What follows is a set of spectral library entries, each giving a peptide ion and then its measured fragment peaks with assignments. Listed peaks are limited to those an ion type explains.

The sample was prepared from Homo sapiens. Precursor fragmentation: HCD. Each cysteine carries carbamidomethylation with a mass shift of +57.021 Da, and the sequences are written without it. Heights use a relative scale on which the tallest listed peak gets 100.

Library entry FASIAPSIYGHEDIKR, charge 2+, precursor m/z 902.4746
136.076	2 = imm. Y
173.128	9 = int SI-CO
175.119	11 = y1
191.118	3 = a2
201.123	6 = int SI
219.113	12 = b2
254.149	3 = int ASI-H2O
272.160	6 = int ASI
280.166	2 = int PSI-H2O
288.134	16 = b3-H2O
298.177	2 = int PSI
306.145	17 = b3
343.196	10 = int ASIA
391.233	8 = a4
401.219	14 = b4-H2O
416.296	8 = y3
419.228	3 = b4
462.270	5 = a5
472.254	6 = b5-H2O
490.264	5 = b5
531.325	3 = y4
565.797	3 = y9^2
566.300	3 = y9^2 M+1
657.843	40 = y11^2
660.362	2 = y5
693.361	17 = y12^2
793.417	7 = y14^2
797.420	5 = y6
854.448	15 = y7
1017.513	22 = y8
1130.588	7 = y9
1217.623	5 = y10
1297.652	6 = y11-NH3
1314.679	100 = y11
1385.718	26 = y12
Match confidence: 99%